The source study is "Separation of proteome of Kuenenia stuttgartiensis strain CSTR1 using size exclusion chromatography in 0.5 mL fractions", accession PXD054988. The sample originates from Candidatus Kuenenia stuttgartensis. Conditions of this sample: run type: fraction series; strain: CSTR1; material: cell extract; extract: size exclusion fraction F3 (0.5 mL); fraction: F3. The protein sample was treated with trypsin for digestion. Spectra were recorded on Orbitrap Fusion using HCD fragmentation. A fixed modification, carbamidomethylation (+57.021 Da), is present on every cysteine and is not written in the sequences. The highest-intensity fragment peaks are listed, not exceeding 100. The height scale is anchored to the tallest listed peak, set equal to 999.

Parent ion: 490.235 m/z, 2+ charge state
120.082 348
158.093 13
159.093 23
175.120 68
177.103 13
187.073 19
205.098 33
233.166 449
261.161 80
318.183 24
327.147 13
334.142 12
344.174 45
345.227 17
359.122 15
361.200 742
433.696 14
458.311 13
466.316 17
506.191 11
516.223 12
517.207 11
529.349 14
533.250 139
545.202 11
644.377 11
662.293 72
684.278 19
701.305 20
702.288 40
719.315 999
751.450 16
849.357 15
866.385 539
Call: IFGEGDWR, probability 0.99
PTMs: none
Elemental formula: C45H62N12O13
Bond coverage: 6 of 7
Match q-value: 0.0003
Organism: Kuenenia stuttgartiensis
Observed mass: 978.455 Da
Order not fixed by the main ion series: G5-D6
What each peak is: 120.082 (F immonium), 158.093 (y1-NH3), 159.093 (W immonium), 175.120 (y1), 177.103 (int. FG-CO), 187.073 (int. GE), 205.098 (int. FG), 233.166 (a2), 261.161 (b2), 318.183 (b3), 334.142 (int. FGE), 344.174 (y2-NH3), 359.122 (int. GEGD), 361.200 (y2), 433.696 (y7^2), 516.223 (y4-NH3), 533.250 (y4), 662.293 (y5), 701.305 (y6-H2O), 702.288 (y6-NH3), 719.315 (y6), 849.357 (y7-NH3), 866.385 (y7)